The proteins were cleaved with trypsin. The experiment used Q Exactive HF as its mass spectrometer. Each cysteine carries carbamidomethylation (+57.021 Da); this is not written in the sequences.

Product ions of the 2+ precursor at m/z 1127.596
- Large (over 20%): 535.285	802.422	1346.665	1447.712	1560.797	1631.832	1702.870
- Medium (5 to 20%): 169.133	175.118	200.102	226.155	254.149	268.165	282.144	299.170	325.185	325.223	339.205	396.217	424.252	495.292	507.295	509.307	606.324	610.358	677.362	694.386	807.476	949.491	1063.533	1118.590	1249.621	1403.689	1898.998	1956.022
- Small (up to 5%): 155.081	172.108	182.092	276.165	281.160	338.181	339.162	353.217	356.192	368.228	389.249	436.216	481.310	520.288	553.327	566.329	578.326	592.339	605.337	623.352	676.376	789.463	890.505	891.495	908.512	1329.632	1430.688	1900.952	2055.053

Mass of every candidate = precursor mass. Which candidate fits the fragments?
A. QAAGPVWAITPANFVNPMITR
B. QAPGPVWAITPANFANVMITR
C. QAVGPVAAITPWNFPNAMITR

QAVGPVAAITPWNFPNAMITR, listed as C.

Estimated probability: 99%
Fragment ions:
- int. GP, 155.081
- a2, 172.108
- y1, 175.118
- b2-H2O, 182.092
- b2, 200.102
- int. VGP, 254.149
- int. PVA, 268.165
- y2, 276.165
- b3-H2O, 281.160
- b3-NH3, 282.144
- b3, 299.170
- int. AVGP, 325.185
- b4-H2O, 338.181
- b4-NH3, 339.162
- int. VGPV, 353.217
- b4, 356.192
- y3, 389.249
- b5-NH3, 436.216
- y4, 520.288
- b6-NH3, 535.285
- b7-H2O, 605.337
- b7-NH3, 606.324
- b7, 623.352
- b8-H2O, 676.376
- b8-NH3, 677.362
- b8, 694.386
- b9-H2O, 789.463
- y7, 802.422
- b9, 807.476
- b10-H2O, 890.505
- b10-NH3, 891.495
- b10, 908.512
- y8, 949.491
- y9, 1063.533
- p-H2O^2, 1118.590
- y10, 1249.621
- y11-NH3, 1329.632
- y11, 1346.665
- y12-NH3, 1430.688
- y12, 1447.712
- y13, 1560.797
- y14, 1631.832
- y15, 1702.870
- y17, 1898.998
- y18, 1956.022